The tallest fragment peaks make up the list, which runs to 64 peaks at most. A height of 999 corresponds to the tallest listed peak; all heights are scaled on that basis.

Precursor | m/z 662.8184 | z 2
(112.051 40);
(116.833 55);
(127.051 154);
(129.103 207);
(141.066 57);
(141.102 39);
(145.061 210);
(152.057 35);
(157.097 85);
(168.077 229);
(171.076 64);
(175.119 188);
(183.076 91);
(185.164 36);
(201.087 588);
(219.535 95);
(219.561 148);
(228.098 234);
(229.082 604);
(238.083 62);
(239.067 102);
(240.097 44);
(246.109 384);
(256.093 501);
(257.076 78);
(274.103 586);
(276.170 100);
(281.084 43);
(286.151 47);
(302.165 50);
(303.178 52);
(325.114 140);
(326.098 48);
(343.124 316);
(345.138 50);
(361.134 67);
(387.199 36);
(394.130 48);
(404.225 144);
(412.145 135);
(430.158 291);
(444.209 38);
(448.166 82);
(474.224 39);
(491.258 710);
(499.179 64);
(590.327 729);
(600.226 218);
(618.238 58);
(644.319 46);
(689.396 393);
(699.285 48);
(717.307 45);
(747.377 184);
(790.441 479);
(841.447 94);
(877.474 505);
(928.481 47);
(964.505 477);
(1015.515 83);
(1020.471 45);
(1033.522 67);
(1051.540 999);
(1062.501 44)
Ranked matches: {"(+57.02)-DTSSSTVVSTQR": 0.60, "D(+57.02)TSSSTVVSTQR": 0.10}
The peaks do not settle the modification site.
Observed mass: 1323.622 Da
Ion assignments, taking the likeliest candidate: {"y1+ +R": 175.119, "y2+ +Q": 303.178, "y3+ +T": 404.225, "y4+ +S": 491.258, "y5+ +V": 590.327, "y6+ +V": 689.396, "y7+ +T": 790.441, "y8+ +S": 877.474, "y9+ +S": 964.505, "y10+ +S": 1051.540, "b2+ +(+57.02)-DT": 274.103, "b3+ +S": 361.134, "b4+ +S": 448.166, "y2-NH3+": 286.151, "y3-NH3+": 387.199, "y10-H2O+": 1033.522, "b2-H2O+": 256.093, "b3-H2O+": 343.124, "b4-H2O+": 430.158, "b6-H2O+": 618.238, "b7-H2O+": 717.307, "a1+": 145.061, "a2+": 246.109}

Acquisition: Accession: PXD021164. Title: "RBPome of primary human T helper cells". The specimen is from Homo sapiens. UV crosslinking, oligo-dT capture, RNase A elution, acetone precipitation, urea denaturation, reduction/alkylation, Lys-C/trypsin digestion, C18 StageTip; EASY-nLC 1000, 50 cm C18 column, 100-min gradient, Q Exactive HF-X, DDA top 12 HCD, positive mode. The sample: material: induced regulatory CD4+ T cells; treatment: UV crosslinking; extract: oligo-dT RNA interactome capture eluate, RNase treated. For digestion, trypsin was used. Fragmentation technique: HCD.